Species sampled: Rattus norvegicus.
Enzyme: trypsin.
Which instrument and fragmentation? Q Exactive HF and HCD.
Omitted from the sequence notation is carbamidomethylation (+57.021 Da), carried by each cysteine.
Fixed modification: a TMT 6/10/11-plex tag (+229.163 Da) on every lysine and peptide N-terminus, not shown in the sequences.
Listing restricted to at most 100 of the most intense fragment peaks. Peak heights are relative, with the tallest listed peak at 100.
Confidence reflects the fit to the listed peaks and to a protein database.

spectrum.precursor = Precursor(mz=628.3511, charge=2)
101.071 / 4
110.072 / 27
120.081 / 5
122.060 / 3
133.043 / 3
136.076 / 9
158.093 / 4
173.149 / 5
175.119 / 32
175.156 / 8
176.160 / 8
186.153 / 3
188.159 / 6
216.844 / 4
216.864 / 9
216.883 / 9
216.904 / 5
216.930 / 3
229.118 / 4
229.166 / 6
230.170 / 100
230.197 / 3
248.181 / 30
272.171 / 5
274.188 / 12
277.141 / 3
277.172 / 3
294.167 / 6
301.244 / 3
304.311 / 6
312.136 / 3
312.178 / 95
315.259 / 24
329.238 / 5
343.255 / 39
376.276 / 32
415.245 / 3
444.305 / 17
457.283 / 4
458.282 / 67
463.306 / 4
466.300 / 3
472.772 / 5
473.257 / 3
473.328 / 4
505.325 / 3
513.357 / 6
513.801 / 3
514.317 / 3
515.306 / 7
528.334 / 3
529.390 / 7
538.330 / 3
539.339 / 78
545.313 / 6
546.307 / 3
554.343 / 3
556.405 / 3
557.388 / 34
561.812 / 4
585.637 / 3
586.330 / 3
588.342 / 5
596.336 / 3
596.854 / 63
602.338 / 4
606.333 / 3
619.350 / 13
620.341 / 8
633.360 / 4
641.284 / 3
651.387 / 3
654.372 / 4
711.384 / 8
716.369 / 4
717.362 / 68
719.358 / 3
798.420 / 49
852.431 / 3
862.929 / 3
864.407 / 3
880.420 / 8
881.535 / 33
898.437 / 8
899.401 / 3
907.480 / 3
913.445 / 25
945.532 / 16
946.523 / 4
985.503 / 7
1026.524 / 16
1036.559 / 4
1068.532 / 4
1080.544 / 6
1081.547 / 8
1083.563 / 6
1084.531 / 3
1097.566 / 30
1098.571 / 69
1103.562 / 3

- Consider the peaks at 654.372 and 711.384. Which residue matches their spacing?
  Subtraction gives 57.012, which matches the residue mass of glycine (G) (57.021).

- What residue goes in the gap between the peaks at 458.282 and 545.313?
  Gap 87.031: serine (S), residue mass 87.032.

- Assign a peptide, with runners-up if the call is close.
  1. LN[Deamidated]SGDYK, probability 99%

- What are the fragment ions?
  230.17: intact tag
539.34: y2
717.36: b5
458.28: b2
798.42: y5
343.26: b1
376.28: y1
913.45: y6
315.26: a1
619.35: parent-H2O++
136.08: imm(Y)
711.38: y4
880.42: b6
545.31: b3
602.34: b4
654.37: y3
852.43: a6